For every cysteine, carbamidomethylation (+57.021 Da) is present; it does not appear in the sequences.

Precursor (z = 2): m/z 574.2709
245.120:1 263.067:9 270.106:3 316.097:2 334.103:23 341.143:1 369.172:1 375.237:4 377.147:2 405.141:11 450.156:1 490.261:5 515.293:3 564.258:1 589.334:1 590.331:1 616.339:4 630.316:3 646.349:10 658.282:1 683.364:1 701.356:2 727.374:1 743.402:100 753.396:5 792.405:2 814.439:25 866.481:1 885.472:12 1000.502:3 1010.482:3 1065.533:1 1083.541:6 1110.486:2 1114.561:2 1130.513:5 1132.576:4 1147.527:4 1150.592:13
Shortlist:
* M[+15.9949]DAAPGVDLSR (prob. 99%)
Elemental formula: C46H78N14O18S | Error: -5.8 ppm | Intensity explained: 76% | Peptide ends: one end was not made by the enzyme | Order taken from the database: L9-R11
Peak labels: 245.120 y2-NH3; 263.067 b2; 270.106 b3-CH4SO; 316.097 b3-H2O; 334.103 b3; 341.143 b4-CH4SO; 375.237 y3; 377.147 a4; 405.141 b4; 490.261 y4; 589.334 y5; 646.349 y6; 658.282 b7; 743.402 y7; 814.439 y8; 885.472 y9; 1000.502 y10

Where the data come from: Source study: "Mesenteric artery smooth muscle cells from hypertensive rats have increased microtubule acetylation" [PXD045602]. The specimen is from Rattus norvegicus. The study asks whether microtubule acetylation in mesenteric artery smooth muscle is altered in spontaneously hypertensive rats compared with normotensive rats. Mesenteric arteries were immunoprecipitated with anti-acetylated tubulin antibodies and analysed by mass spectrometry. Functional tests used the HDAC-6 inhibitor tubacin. Sample conditions: material: mesenteric artery; extract: anti-acetylated tubulin immunoprecipitation, trypsin and Glu-C digest. Digestion: trypsin. Instrument used: timsTOF Pro. Processing: isotope clusters collapsed and converted to charge 1; other peaks left as measured.